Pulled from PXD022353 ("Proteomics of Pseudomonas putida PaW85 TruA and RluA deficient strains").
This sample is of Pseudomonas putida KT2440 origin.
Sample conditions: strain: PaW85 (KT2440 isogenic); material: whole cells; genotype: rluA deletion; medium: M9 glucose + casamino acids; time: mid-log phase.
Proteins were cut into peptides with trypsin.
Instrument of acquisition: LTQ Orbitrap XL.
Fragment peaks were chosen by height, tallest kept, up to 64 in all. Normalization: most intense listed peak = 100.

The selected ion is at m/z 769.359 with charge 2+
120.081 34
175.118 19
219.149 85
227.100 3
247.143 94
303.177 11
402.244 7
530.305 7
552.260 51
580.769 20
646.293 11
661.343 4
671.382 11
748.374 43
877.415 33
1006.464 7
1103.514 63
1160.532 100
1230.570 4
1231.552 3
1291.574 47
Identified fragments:
175.118: y1 +R
303.177: y2 +Q
402.244: y3 +V
530.305: y4 +Q
661.343: y5 +M
748.374: y6 +S
877.415: y7 +E
1006.464: y8 +E
1103.514: y9 +P
552.260: y9++
1160.532: y10 +G
580.769: y10++
1291.574: y11 +M
646.293: y11++
247.143: b2 +VF
219.149: a2
227.100: int PE
120.081: F immonium
Putative peptide: VFMGPEESMQVQR
Confidence in the match: 99%
Mods: none | Theoretical neutral mass: 1536.7065 Da | Share of listed intensity explained: 97% | Bond coverage: 11 of 12 | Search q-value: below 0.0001 | Organism: Pseudomonas putida | Order taken from the database: V1-F2